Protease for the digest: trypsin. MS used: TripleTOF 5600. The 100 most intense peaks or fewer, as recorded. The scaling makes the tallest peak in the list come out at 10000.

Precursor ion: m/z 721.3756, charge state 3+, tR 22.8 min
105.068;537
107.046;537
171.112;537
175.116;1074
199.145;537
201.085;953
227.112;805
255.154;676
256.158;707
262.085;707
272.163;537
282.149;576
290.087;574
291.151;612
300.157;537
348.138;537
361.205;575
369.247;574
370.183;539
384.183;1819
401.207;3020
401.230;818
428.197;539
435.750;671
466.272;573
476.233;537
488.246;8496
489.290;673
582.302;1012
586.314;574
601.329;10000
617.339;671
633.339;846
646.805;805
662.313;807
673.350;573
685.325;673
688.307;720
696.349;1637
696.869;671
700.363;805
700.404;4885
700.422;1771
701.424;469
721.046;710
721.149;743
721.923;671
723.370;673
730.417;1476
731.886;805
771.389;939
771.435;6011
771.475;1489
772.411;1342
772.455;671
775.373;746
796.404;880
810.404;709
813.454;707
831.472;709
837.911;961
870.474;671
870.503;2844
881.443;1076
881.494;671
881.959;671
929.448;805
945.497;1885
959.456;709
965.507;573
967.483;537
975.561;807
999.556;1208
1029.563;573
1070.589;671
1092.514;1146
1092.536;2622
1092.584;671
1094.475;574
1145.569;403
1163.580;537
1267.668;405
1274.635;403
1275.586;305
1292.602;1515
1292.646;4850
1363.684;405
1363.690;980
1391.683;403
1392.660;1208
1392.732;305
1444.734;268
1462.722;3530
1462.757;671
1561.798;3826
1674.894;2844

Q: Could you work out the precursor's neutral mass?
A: By the relation M = (m/z − 1.00728) × 3, M is 2161.105 Da.

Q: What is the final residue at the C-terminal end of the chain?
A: R, that is, arginine.

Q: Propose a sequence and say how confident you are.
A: VVGLTM[Oxidation]LTGGM[Oxidation]AEVAVLSPER
Est. probability: 0.99

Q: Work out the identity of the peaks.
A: GL internal = 171.112, y1 = 175.116, b2 = 199.145, AE internal = 201.085, GGM[Oxidation] internal = 262.085, AEV internal = 300.157, b4 = 369.247, y3-NH3 = 384.183, y3 = 401.207, y8++ = 435.750, y4 = 488.246, y5 = 601.329, b6 = 617.339, y6 = 700.404, b7 = 730.417, y7 = 771.435, b8-H2O = 813.454, b8 = 831.472, y16-H2O++ = 837.911, b9-H2O = 870.474, y8 = 870.503, b10 = 945.497, y9 = 999.556, y10 = 1070.589, b11 = 1092.536, b12-H2O = 1145.569, b12 = 1163.580, y13-CH4SO = 1267.668, y12 = 1274.635, b13 = 1292.602, a14 = 1363.690, b14 = 1391.683, b15-H2O = 1444.734, b15 = 1462.722, b16 = 1561.798, b17 = 1674.894

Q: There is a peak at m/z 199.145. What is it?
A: The ion b2 accounts for m/z 199.145: the first 2 residues (VV), charge 1+.

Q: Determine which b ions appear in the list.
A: b2, b4, b6, b7, b8, b10, b11, b12, b13, b14, b15, b16 and b17.

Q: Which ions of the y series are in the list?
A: y1, y3, y4, y5, y6, y7, y8, y9, y10 and y12.